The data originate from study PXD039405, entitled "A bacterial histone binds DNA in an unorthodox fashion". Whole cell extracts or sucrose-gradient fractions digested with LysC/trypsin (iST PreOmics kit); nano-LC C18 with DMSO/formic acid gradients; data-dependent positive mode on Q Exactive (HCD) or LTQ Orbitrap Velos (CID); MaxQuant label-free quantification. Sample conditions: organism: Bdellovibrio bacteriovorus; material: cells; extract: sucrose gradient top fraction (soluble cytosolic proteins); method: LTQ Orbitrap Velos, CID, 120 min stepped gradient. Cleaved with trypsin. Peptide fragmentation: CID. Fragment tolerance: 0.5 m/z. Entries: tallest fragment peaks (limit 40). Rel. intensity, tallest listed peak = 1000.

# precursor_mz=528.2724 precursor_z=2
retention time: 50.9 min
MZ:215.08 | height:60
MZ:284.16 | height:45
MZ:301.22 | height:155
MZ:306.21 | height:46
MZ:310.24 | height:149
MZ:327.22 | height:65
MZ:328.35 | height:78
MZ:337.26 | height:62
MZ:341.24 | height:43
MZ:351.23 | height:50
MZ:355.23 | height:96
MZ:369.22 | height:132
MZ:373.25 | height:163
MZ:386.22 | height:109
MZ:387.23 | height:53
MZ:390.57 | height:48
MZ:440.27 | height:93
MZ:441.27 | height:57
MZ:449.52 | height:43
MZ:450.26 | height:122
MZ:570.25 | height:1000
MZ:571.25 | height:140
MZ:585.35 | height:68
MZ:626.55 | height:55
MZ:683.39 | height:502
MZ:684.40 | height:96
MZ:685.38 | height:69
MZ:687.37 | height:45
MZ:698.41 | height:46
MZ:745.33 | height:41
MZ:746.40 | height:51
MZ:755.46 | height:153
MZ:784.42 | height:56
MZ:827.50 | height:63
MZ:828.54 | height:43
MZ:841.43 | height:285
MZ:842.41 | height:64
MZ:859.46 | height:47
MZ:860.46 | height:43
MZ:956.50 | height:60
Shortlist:
#1 VDGTLGPDGPK (confident, 99%)
Chemical formula: C45H74N12O17; Precursor mass error: +0.7 ppm; Share of listed intensity explained: 61%; From protein: VCBS repeat-containing protein (B9G79_17625, A0A1Z3NCQ5); Protein positions: 56-66; Species: Bdellovibrio bacteriovorus; Observed mass: 1054.530 Da; Order taken from the database: G3-T4, G6-D8, G9-K11
Identified fragments:
301.22	y3
570.25	y6
683.39	y7
841.43	y9
956.50	y10
215.08	b2
373.25	b4
755.46	b8
284.16	y3-NH3
355.23	b4-H2O
571.25	y6 13C
684.40	y7 13C
842.41	y9 13C